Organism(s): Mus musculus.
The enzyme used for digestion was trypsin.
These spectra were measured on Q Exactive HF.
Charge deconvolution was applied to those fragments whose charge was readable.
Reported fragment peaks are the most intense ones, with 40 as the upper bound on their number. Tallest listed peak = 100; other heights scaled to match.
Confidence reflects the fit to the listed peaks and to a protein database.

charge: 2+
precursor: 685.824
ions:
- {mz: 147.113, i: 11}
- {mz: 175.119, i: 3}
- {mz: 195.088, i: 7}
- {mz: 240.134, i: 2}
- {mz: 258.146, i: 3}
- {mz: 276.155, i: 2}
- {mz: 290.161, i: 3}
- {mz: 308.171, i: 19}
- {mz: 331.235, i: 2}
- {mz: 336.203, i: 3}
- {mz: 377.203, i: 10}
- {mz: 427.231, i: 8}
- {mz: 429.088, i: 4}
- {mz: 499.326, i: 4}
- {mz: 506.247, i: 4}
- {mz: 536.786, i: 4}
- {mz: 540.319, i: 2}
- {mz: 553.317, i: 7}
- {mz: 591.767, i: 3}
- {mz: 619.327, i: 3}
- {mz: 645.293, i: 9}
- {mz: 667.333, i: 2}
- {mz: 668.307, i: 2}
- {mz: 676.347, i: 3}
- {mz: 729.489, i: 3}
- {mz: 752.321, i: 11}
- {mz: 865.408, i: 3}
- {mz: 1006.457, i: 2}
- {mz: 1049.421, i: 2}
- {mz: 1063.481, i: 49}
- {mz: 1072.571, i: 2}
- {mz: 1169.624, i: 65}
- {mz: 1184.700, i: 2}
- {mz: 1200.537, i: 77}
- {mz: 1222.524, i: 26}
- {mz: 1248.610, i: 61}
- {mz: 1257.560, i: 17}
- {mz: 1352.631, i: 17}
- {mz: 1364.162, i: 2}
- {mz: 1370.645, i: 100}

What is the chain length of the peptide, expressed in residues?
It has 12 residues.

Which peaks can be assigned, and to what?
147.113 [y1]; 258.146 [y2-H2O]; 276.155 [y2]; 290.161 [b3-H2O]; 308.171 [b3]; 377.203 [y3]; 506.247 [y4]; 591.767 [y10-H2O²⁺]; 619.327 [y5]; 752.321 [b7]; 865.408 [b8]; 1006.457 [y8]; 1063.481 [y9]; 1200.537 [y10]; 1257.560 [y11]; 1370.645 [prec]

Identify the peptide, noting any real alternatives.
1) LGHGEEELETEK: 99%

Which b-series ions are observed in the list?
b3, b7 and b8.